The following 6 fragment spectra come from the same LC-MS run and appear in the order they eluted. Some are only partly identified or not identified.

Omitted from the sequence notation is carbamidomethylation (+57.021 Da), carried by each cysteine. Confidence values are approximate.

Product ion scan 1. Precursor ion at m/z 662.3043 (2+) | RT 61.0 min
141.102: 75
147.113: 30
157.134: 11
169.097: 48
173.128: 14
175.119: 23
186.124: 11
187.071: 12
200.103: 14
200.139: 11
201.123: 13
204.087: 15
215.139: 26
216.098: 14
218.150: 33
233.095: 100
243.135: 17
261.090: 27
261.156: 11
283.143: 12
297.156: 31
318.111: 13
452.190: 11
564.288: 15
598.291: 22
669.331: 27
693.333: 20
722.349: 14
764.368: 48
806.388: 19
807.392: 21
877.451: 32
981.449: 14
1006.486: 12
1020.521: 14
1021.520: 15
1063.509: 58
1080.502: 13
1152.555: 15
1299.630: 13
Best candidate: no peptide assigned

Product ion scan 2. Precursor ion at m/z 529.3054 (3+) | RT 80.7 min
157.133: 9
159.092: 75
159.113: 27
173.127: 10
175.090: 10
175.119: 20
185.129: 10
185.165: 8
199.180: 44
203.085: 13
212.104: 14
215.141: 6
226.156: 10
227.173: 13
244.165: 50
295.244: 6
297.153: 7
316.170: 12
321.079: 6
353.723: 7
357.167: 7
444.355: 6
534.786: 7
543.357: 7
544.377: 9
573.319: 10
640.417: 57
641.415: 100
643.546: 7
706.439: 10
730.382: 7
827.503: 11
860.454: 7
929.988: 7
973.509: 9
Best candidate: no peptide assigned

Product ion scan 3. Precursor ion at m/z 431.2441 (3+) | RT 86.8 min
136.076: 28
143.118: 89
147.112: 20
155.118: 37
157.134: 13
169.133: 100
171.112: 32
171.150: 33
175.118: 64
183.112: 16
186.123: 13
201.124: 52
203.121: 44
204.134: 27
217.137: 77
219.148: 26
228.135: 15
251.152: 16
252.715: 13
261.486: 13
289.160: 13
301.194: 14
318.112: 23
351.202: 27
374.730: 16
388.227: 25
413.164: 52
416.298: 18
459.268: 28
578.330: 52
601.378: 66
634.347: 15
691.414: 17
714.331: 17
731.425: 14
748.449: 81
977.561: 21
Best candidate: LMADIFGQIKR (0.75)
Assigned peaks:
136.076: 28 ?
143.118: 89 ?
147.112: 20 ?
155.118: 37 ?
157.134: 13 ?
169.133: 100 ?
171.112: 32 ?
171.150: 33 ?
175.118: 64 y1+
183.112: 16 ?
186.123: 13 ?
201.124: 52 ?
203.121: 44 ?
204.134: 27 ?
217.137: 77 a2+
219.148: 26 ?
228.135: 15 ?
251.152: 16 ?
252.715: 13 ?
261.486: 13 ?
289.160: 13 ?
301.194: 14 y5++
318.112: 23 int(MAD)
351.202: 27 ?
374.730: 16 y6++
388.227: 25 ?
413.164: 52 ?
416.298: 18 y3+
459.268: 28 ?
578.330: 52 ?
601.378: 66 y5+
634.347: 15 ?
691.414: 17 ?
714.331: 17 ?
731.425: 14 y6-NH3+
748.449: 81 y6+
977.561: 21 ?

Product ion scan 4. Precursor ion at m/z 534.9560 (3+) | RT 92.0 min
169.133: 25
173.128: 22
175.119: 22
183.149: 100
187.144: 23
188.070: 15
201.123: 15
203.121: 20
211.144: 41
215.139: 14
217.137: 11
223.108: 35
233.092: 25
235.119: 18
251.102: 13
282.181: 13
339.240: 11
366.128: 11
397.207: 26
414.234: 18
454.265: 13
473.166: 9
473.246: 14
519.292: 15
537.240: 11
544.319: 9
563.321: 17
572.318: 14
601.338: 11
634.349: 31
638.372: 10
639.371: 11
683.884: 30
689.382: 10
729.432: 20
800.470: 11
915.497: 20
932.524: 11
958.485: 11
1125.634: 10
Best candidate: FKDAVNGGRWPVTR (0.45)
Assigned peaks:
169.133: 25 ?
173.128: 22 ?
175.119: 22 y1+
183.149: 100 ?
187.144: 23 ?
188.070: 15 ?
201.123: 15 ?
203.121: 20 ?
211.144: 41 ?
215.139: 14 ?
217.137: 11 ?
223.108: 35 b4-NH3++
233.092: 25 ?
235.119: 18 ?
251.102: 13 ?
282.181: 13 ?
339.240: 11 ?
366.128: 11 ?
397.207: 26 ?
414.234: 18 ?
454.265: 13 ?
473.166: 9 ?
473.246: 14 b9++
519.292: 15 ?
537.240: 11 ?
544.319: 9 ?
563.321: 17 ?
572.318: 14 ?
601.338: 11 ?
634.349: 31 ?
638.372: 10 ?
639.371: 11 ?
683.884: 30 ?
689.382: 10 ?
729.432: 20 ?
800.470: 11 ?
915.497: 20 ?
932.524: 11 ?
958.485: 11 ?
1125.634: 10 ?

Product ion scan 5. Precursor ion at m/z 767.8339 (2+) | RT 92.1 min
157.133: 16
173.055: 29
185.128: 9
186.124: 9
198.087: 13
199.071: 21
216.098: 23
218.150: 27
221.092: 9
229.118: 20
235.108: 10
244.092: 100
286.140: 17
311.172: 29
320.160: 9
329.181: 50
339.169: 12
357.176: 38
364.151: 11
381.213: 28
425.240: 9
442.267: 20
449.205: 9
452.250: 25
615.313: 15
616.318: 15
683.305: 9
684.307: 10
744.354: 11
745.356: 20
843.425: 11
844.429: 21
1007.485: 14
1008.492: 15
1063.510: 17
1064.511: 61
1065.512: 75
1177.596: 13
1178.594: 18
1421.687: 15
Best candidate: DSYFDTYPNAWR (0.55)
Assigned peaks: none made

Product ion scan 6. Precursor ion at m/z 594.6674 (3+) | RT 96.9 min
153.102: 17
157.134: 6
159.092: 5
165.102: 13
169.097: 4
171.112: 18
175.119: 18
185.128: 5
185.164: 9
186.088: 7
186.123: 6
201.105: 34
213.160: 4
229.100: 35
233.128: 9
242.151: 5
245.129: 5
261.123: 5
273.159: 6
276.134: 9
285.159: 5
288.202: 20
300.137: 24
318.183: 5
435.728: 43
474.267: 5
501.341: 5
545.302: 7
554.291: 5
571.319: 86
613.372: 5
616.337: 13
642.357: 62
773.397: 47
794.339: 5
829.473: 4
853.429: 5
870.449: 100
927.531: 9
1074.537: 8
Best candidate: IVLSGGLNAQNVAGAIER (0.60)
Assigned peaks:
153.102: 17 ?
157.134: 6 ?
159.092: 5 ?
165.102: 13 ?
169.097: 4 ?
171.112: 18 ?
175.119: 18 y1+
185.128: 5 ?
185.164: 9 a2+
186.088: 7 ?
186.123: 6 ?
201.105: 34 ?
213.160: 4 b2+
229.100: 35 ?
233.128: 9 ?
242.151: 5 ?
245.129: 5 ?
261.123: 5 ?
273.159: 6 y5++
276.134: 9 ?
285.159: 5 ?
288.202: 20 ?
300.137: 24 ?
318.183: 5 ?
435.728: 43 ?
474.267: 5 ?
501.341: 5 ?
545.302: 7 y5+
554.291: 5 ?
571.319: 86 ?
613.372: 5 ?
616.337: 13 y6+
642.357: 62 ?
773.397: 47 ?
794.339: 5 ?
829.473: 4 ?
853.429: 5 ?
870.449: 100 ?
927.531: 9 ?
1074.537: 8 ?
Likely co-fragmented peptide: LGFPMAPGELR (2+), giving b2+ 171.112, y2+ 288.202, b3+ 318.183, y4+ 474.267, y5+ 571.319, y6+ 642.357, y7+ 773.397, y8+ 870.449, y10+ 1074.537

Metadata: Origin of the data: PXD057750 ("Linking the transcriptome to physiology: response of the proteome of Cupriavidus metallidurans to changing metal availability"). Sample: Cupriavidus metallidurans CH34. Sample details: medium: Tris-buffered mineral salt medium with sodium gluconate. Peptides were produced with trypsin as the protease. Instrument: Orbitrap Exploris 480 (fragmentation by HCD).